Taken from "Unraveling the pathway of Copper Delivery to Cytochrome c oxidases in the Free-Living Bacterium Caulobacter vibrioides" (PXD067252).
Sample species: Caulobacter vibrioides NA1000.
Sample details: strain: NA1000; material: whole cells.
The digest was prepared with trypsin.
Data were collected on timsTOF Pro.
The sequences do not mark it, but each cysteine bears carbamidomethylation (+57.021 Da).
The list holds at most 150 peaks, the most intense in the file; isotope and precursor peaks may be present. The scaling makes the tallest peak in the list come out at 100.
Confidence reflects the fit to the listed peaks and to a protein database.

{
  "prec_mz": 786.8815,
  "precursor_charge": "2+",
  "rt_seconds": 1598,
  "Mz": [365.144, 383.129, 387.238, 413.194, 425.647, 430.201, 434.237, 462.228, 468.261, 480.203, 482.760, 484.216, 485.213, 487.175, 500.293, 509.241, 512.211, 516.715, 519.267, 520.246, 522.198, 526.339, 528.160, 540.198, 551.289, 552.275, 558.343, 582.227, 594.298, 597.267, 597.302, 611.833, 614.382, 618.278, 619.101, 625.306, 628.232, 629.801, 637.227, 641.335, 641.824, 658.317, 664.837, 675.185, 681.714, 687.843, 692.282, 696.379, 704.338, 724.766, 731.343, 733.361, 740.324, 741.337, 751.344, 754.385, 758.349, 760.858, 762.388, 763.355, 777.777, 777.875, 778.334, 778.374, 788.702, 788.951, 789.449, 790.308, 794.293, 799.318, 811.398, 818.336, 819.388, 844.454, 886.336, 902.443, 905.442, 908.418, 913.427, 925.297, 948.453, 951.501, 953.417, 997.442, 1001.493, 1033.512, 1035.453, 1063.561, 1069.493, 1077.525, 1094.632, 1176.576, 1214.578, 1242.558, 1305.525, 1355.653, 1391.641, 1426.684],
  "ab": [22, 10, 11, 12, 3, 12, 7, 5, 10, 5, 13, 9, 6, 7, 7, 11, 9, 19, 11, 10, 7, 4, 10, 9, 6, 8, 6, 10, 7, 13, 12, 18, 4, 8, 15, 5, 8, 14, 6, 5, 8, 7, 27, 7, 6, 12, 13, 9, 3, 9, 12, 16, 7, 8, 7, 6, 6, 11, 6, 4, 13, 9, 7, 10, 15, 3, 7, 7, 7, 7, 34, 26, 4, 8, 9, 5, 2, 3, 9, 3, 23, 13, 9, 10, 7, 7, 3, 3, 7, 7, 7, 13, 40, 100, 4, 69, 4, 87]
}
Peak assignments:
1242.558  b11
1426.684  b13
1355.653  b12
811.398  y8
948.453  y9
365.144  b3
597.302  a5
778.374  p-17^2+
468.261  y4
512.211  b4
777.875  p-18^2+
484.216  a4
754.385  y7
625.306  b5
819.388  b7
Proposed sequence: YSNFLHGQSAHIAQ
Probability correct: 99%
Cleavages seen: 9 of 13
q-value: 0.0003
From protein: Methionine adenosyltransferase (metK, A0A0H3C5U2)
Taxon: Caulobacter vibrioides